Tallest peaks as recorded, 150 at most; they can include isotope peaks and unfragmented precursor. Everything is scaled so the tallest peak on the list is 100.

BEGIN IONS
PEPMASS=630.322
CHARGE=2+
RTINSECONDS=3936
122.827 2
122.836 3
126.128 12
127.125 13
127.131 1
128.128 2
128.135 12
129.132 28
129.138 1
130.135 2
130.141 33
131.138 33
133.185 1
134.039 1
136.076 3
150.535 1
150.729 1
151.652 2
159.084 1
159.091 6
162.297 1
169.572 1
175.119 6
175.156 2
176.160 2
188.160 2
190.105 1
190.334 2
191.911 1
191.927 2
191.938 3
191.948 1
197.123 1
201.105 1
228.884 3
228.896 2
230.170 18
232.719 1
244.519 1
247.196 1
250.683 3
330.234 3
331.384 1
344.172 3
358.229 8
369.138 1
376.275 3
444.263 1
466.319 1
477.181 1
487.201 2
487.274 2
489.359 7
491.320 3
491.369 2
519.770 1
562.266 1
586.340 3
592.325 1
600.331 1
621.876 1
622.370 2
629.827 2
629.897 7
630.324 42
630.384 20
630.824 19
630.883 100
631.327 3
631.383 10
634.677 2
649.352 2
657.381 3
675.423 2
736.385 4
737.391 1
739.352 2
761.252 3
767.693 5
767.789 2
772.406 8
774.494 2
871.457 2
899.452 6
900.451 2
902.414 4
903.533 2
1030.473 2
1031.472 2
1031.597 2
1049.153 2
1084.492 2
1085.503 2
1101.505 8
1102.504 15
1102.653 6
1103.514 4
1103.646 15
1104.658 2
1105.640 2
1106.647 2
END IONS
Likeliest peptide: [+229.1629]-QYAGSYWR
Posterior probability: 99%
Modifications: a TMT 6/10/11-plex tag on the N-terminus; Elemental formula: C56[13C]4H83N14[15N]O15; Theoretical neutral mass: 1258.6298 Da; Matched intensity: 46%; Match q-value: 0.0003
Ion assignments: y1 = 175.119, y6 = 739.352, y7 = 902.414, b1 = 358.229, b3 = 592.325, b4 = 649.352, b5 = 736.385, b6 = 899.452, y2-NH3 = 344.172, a1 = 330.234, a6 = 871.457, precursor++ = 630.324, imm Y = 136.076, imm W = 159.091, whole tag = 230.170, tag reporter = 126.128, tag reporter = 127.125, tag reporter = 127.131, tag reporter = 128.128, tag reporter = 128.135, tag reporter = 129.132, tag reporter = 129.138, tag reporter = 130.135, tag reporter = 130.141, tag reporter = 131.138, precursor++ M+1 = 630.824, precursor++ M+2 = 631.327, b5 M+1 = 737.391, b6 M+1 = 900.451

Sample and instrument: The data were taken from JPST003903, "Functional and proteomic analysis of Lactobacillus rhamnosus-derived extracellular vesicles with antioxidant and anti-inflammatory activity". Source species: Lacticaseibacillus rhamnosus. Experimental condition: strain: BS-Pro-8 (KCTC 15876BP); material: bacterial vesicles (extracellular vesicles and cell-derived vesicles, pooled); method: TMT 6-plex, nano-LC C18, Orbitrap Exploris 480; tmt channels: extracellular vesicles and cell-derived vesicles. Proteins were subjected to digestion with trypsin. Fragmentation method: HCD.